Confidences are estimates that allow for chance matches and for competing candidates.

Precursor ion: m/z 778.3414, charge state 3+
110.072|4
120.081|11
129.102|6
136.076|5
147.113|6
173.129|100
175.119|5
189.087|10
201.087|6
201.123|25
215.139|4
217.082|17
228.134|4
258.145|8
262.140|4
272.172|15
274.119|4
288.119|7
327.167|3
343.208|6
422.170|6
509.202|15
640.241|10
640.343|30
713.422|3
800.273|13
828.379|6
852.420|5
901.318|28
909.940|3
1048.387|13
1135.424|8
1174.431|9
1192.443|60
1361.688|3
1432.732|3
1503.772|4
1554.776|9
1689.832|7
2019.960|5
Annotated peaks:
y1 175.119
y3 343.208
y6 640.343
y8 852.420
b2 217.082
b3 288.119
y14-H3PO4 1361.688
y15-H3PO4 1432.732
y16-H3PO4 1503.772
y18-H3PO4 1689.832
y19-H3PO4++ 909.940
a2 189.087
Top candidate: SEAEEADAAAAAARS(ph)PDPAEPAR (confidence 0.90)
Modified residues: phosphorylation on S15
Intensity explained: 21%
Cleavages seen: 6 of 22
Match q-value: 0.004
Stretches of unproven order: S1-E2, E4-S15, P16-D17, P18-E20, P21-A22

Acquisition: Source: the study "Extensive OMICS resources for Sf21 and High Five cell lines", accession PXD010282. Species listed for the study: Spodoptera frugiperda and Trichoplusia ni. Cleaved with trypsin. Fragment m/z values are singly charged equivalents where a charge could be assigned, and as recorded otherwise.